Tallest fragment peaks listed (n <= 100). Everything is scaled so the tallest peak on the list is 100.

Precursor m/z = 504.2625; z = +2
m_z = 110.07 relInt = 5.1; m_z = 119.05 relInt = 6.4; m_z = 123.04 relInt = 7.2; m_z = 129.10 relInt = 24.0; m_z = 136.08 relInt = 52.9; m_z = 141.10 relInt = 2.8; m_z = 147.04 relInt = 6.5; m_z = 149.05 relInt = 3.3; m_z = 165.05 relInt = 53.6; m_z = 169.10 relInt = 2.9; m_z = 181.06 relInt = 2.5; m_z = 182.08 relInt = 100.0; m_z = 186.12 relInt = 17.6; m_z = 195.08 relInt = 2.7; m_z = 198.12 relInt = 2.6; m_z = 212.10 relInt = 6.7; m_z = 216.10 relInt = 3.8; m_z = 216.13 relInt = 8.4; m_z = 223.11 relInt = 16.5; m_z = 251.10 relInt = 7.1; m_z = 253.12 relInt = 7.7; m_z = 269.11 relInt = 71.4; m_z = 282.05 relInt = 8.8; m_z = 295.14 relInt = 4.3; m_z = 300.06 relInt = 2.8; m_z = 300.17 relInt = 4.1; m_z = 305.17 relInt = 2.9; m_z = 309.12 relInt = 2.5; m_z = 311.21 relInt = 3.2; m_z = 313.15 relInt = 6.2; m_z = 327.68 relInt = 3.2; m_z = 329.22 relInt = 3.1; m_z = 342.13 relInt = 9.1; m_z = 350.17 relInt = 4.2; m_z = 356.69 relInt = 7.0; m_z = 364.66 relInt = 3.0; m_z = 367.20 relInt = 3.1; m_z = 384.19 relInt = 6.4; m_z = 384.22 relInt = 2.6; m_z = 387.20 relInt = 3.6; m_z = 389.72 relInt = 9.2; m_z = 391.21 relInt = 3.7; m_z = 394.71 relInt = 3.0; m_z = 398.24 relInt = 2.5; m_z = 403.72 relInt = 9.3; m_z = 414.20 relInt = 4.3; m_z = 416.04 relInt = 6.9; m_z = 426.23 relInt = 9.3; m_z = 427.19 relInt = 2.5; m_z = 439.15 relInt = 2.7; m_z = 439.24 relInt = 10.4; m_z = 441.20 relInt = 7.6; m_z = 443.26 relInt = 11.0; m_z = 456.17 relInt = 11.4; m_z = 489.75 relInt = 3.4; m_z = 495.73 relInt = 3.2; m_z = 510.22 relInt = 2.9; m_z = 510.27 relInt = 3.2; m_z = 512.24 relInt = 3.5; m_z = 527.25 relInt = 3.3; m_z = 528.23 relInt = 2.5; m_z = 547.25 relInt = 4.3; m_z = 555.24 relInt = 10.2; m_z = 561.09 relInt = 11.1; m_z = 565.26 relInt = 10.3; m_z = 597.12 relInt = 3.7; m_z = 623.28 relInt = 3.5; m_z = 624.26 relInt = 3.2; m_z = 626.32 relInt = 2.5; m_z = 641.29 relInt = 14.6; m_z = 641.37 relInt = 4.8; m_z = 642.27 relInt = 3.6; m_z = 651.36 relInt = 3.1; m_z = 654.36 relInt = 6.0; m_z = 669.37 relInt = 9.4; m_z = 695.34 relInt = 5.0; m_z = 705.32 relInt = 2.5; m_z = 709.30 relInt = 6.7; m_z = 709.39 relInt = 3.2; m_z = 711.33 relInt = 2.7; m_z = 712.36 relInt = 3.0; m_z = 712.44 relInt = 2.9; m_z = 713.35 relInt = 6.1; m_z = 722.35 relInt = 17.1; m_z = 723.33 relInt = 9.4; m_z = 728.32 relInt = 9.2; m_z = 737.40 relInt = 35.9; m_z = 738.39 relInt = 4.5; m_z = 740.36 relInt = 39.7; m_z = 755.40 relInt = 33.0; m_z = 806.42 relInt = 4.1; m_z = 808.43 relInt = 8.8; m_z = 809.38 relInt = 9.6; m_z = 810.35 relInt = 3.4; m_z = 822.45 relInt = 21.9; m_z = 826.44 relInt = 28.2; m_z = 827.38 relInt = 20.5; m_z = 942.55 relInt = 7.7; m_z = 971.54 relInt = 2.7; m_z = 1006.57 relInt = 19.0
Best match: SKINPNTAY [secure]
PTMs: none
Formula: C44H70N12O15
Monoisotopic mass: 1006.5084 Da
Mass error: +2.1 ppm
Explained intensity: 35%
Residues whose order the peaks leave open: S1-K2, P5-N6
What each peak is: 136.08 -> imm Y | 182.08 -> y1+ | 198.12 -> b2-H2O+ | 216.13 -> b2+ | 253.12 -> y2+ | 295.14 -> internal-PNT-H2O | 311.21 -> b3-H2O+ | 313.15 -> internal-PNT | 327.68 -> b6++ | 329.22 -> b3+ | 384.19 -> internal-PNTA | 426.23 -> b4-NH3+ | 427.19 -> internal-NPNT | 443.26 -> b4+ | 547.25 -> y5-H2O+ | 565.26 -> y5+ | 654.36 -> b6+ | 737.40 -> b7-H2O+ | 755.40 -> b7+ | 808.43 -> b8-H2O+ | 826.44 -> b8+

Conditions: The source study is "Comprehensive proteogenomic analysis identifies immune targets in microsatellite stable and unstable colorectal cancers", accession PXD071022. Sampled organism(s): Homo sapiens. The sample: material: primary tumor tissue (colon); clinical group: colorectal adenocarcinoma; extract: HLA class I peptides (W6/32 immunoprecipitation). A protease was not used on the sample before the peptides were measured. Instrument = Orbitrap Ascend.